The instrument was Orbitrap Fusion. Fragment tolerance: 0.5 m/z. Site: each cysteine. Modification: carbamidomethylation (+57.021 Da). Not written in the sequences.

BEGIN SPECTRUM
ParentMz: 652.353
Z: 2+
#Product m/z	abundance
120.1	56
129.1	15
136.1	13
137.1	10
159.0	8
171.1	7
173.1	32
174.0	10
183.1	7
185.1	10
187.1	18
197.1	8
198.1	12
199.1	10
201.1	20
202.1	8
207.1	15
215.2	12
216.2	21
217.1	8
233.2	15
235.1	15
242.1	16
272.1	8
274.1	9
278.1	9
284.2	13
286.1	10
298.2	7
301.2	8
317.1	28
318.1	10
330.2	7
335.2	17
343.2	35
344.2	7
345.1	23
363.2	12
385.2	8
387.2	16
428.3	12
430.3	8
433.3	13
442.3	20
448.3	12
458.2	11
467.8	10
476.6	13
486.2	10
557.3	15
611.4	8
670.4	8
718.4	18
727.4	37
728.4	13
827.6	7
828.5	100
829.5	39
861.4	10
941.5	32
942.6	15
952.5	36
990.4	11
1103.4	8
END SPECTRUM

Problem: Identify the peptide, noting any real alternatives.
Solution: AGSFITGIDVTSK[Label:13C(6)15N(2)]
Match confidence: 99%

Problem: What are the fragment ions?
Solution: 242.1 is y2, 343.2 is y3, 442.3 is y4, 557.3 is y5, 670.4 is y6, 727.4 is y7, 828.5 is y8, 941.5 is y9, 129.1 is b2, 216.2 is b3, 363.2 is b4, 198.1 is b3-H2O, 345.1 is b4-H2O, 458.2 is b5-H2O, 335.2 is a4, 448.3 is a5, 120.1 is imm F, 728.4 is y7 iso1, 829.5 is y8 iso1, 942.6 is y9 iso1

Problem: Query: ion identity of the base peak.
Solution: The signal at m/z 828.5 corresponds to y8, namely the last 8 residues (TGIDVTSK), charge 1+.

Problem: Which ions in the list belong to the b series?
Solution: b2, b3 and b4.

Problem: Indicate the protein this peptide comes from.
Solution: Nuclear cap-binding protein subunit 3 (NCBP3, Q53F19), residues 71 to 83.

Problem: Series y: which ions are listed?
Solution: y2, y3, y4, y5, y6, y7, y8 and y9.